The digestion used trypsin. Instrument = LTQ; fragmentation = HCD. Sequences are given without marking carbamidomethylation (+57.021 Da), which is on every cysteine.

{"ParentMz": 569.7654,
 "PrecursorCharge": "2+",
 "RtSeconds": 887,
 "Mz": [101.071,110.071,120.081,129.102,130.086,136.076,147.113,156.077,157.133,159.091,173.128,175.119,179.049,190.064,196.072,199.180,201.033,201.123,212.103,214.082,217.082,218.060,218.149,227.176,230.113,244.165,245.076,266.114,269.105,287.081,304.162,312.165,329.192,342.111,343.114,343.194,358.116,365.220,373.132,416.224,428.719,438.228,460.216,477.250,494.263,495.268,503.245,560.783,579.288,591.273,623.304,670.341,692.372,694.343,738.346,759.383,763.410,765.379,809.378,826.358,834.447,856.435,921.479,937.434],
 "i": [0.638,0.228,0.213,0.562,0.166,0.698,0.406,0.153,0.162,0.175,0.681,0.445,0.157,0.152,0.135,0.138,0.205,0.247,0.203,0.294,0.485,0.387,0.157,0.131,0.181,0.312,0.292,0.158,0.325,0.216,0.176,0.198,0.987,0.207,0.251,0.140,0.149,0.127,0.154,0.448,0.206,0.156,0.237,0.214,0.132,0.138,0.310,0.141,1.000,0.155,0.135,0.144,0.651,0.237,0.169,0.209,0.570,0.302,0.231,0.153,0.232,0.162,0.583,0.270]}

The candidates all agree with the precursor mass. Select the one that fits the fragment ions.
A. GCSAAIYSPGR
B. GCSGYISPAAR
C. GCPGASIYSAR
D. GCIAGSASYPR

A fits best. Totals of matched b and y ions: 9 for A, 4 for B, 3 for C and 3 for D.

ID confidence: 0.90
Fragment assignments: 175.119 = y1; 329.192 = y3; 416.224 = y4; 579.288 = y5; 692.372 = y6; 763.410 = y7; 834.447 = y8; 921.479 = y9; 218.060 = b2; 312.165 = y3-NH3; 287.081 = b3-H2O; 358.116 = b4-H2O; 190.064 = a2; 212.103 = int SAA-H2O; 230.113 = int SAA; 136.076 = Y immonium